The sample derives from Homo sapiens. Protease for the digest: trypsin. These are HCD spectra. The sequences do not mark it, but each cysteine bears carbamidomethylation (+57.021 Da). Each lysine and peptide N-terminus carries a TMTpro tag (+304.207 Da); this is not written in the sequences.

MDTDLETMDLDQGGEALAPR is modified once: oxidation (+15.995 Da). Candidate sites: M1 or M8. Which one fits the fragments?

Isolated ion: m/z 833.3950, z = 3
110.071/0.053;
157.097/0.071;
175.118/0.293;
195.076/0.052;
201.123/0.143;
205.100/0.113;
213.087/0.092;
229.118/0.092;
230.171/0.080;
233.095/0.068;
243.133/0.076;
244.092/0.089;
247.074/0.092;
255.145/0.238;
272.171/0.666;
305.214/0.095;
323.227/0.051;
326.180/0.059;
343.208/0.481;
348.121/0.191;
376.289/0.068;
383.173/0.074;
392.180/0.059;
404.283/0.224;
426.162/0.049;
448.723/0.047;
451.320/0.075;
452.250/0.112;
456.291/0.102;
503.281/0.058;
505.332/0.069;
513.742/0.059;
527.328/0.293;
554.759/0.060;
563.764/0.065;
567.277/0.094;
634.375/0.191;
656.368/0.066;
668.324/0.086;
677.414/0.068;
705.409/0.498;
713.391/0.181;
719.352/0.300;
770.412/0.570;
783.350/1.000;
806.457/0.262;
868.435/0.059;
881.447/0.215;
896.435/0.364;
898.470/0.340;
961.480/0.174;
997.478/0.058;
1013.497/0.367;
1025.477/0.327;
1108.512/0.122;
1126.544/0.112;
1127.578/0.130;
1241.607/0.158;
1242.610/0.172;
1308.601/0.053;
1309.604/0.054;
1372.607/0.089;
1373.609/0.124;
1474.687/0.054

Answer: M1 (M(ox)DTDLETMDLDQGGEALAPR). M1 fits b4 at 783.350, b5 at 896.435 and b6 at 1025.477; the alternative, M8, fails to.

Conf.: high
Explained peaks:
y1: 175.118
y2: 272.171
y3: 343.208
y4: 456.291
y5: 527.328
y6: 656.368
y7: 713.391
y8: 770.412
y9: 898.470
y10: 1013.497
y12: 1241.607
b1: 452.250
b2: 567.277
b3: 668.324
b4: 783.350
b5: 896.435
b6: 1025.477
b9: 1372.607
y2-NH3: 255.145
y3-NH3: 326.180
y9-NH3: 881.447
b2-CH4SO: 503.281
b4-CH4SO: 719.352
b6-CH4SO: 961.480
b7-H2O: 1108.512
a5: 868.435
a6: 997.478
internal DL-CO: 201.123
internal TM-CO: 205.100
internal DL: 229.118
internal TM: 233.095
internal LE: 243.133
internal DQ: 244.092
internal MD: 247.074
internal TMD: 348.121
cleaved tag: 305.214
y12 M+1: 1242.610
b9 M+1: 1373.609